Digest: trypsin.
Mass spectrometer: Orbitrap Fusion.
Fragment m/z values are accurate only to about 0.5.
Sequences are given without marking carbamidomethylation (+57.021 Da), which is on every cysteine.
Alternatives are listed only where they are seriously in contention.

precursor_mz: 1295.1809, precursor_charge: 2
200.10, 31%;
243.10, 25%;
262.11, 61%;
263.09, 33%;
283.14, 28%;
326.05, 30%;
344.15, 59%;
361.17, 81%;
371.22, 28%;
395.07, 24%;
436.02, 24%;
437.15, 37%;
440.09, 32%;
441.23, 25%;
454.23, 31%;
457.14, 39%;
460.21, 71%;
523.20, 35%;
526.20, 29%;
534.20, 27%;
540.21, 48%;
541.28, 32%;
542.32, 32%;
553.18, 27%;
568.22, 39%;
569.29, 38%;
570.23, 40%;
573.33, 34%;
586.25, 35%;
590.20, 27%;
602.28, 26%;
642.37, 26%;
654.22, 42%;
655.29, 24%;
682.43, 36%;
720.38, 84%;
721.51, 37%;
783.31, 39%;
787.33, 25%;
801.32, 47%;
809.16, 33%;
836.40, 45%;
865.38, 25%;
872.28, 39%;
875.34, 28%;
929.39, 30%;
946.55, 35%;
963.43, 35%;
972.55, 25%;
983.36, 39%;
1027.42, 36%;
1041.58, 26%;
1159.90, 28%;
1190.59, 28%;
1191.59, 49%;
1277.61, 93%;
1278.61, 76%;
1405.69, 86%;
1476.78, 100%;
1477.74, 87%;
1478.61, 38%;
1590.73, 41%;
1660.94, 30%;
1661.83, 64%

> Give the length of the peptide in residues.
23 residues.

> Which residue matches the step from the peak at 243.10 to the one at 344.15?
Gap 101.05: threonine (T), residue mass 101.05.

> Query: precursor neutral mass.
Computed: 2588.347 Da. Method: (m/z − 1.00728) × 2.

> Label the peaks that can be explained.
ion	m/z
b2	243.10
y2	262.11
b3-H2O	326.05
b3	344.15
y3	361.17
b4-H2O	454.23
y4	460.21
b5-H2O	568.22
y5	573.33
b5	586.25
y6	720.38
y6 iso1	721.51
b7-NH3	783.31
b8	929.39
y8	963.43
a9	972.55
y10	1190.59
y11	1277.61
y11 iso1	1278.61
y12	1405.69
y13	1476.78
y13 iso1	1477.74
y15	1660.94

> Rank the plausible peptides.
EITQNLTEAIAQSNIQDFLVVSR (99%)

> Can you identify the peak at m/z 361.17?
Assignment for m/z 361.17: y3, i.e. the last 3 residues (VSR), charge 1+.

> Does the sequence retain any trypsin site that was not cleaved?
None were missed.

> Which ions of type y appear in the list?
y2, y3, y4, y5, y6, y8, y10, y11, y12, y13 and y15.